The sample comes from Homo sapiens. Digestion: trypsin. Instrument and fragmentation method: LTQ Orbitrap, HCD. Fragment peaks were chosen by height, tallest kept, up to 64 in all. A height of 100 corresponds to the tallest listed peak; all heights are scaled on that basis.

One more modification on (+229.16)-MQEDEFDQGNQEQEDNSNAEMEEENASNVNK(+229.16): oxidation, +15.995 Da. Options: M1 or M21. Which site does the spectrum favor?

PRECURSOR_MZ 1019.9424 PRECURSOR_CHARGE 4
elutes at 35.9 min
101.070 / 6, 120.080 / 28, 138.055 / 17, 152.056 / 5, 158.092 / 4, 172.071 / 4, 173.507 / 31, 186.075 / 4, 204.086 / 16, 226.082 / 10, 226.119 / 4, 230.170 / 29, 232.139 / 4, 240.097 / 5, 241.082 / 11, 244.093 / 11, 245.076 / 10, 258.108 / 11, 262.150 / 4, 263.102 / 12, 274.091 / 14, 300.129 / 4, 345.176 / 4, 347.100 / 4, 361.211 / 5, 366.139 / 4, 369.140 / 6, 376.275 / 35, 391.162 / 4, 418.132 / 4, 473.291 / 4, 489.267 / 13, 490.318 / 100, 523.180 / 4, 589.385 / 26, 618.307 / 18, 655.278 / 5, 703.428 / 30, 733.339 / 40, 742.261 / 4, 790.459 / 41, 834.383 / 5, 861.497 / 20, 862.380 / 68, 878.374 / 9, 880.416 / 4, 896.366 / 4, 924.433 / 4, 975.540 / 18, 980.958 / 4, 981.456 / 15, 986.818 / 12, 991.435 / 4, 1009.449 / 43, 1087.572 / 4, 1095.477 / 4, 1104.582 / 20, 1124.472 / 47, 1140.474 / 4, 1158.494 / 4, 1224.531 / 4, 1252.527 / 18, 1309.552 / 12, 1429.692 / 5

It is M21, and not M1, that fits b5 at 862.380, b6 at 1009.449 and b7 at 1124.472. The site is M21, and the peptide is written (+229.16)-MQEDEFDQGNQEQEDNSNAEM(+15.99)EEENASNVNK(+229.16).

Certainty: highly likely
Fragment matches:
101.070 immonium Q
120.080 immonium F
172.071 internal GN
230.170 cleaved tag
240.097 internal QE-H2O
244.093 internal DQ
245.076 internal ED
258.108 internal QE
263.102 internal FD
300.129 internal QGN
361.211 b1
376.275 y1
391.162 internal FDQ
473.291 y2-NH3
489.267 b2
490.318 y2
589.385 y3
618.307 b3
703.428 y4
733.339 b4
790.459 y5
834.383 a5
861.497 y6
862.380 b5
975.540 y7
981.456 a6
991.435 b6-H2O
1009.449 b6
1104.582 y8
1124.472 b7
1224.531 a8
1252.527 b8
1309.552 b9